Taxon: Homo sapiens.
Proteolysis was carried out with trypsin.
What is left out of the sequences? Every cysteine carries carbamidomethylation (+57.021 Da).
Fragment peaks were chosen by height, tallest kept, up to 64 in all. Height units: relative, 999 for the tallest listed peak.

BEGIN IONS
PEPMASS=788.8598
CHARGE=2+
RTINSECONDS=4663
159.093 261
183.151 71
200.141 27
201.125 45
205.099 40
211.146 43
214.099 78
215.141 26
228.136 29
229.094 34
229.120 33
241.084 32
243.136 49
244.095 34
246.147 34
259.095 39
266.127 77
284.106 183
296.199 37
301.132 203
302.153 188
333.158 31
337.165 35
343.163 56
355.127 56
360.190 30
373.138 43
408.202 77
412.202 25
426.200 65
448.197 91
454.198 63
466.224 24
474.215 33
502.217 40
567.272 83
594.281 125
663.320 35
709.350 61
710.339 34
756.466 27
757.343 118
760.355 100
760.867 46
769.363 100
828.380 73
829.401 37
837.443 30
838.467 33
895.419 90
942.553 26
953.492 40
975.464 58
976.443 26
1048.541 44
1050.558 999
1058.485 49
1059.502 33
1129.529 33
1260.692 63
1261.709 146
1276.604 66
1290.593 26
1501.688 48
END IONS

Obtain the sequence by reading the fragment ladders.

Taking the precursor at m/z 788.8598 with its charge of 2+, we get a neutral mass of 1575.705 Da.

With water plus a proton (19.018) as the starting point, the y ladder from the C-terminus reads:
y1 205.099: +186.081 = W
y2 302.153: +97.054 = P
y4 567.272: +265.119 = a gap, perhaps H + Q
y6 709.350: +142.078 = a mass that would fit A + A
y7 895.419: +186.069 = W
y8 1058.485: +163.066 = Y
y9 1129.529: +71.044 = A
y10 1276.604: +147.075 = F
From the end of the y ladder to the whole peptide (MH+): 300.11 = a gap, perhaps H + Y, or N + W

b ions, from the N-terminus, starting at a proton (1.007):
b2 301.132: +300.125 = a gap, perhaps H + Y, or N + W
b3 448.197: +147.065 = F

Putting the steps together: <300.125>FAYW<142.078><265.119>PW. This is not a full sequence.

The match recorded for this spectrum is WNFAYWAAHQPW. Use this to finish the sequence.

300.125 Da is WN, whose residues add up to 300.122.
142.078 Da is AA, whose residues add up to 142.074.
265.119 Da is HQ, whose residues add up to 265.117.
Peptide mass: 1575.705 Da (calculated).

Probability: 0.99
Peak assignments: 159.093 is immonium W, 301.132 is b2+, 302.153 is y2+, 284.106 is b2-NH3+, 448.197 is b3+, 895.419 is y7+, 567.272 is y4+, 408.202 is internal AAHQ, 1276.604 is y10+, 709.350 is y6+, 1058.485 is y8+, 502.217 is b4-NH3+, 205.099 is y1+, 337.165 is internal AHQ, 1129.529 is y9+, 333.158 is internal NFA, 412.202 is y3-H2O+, 466.224 is internal WAAH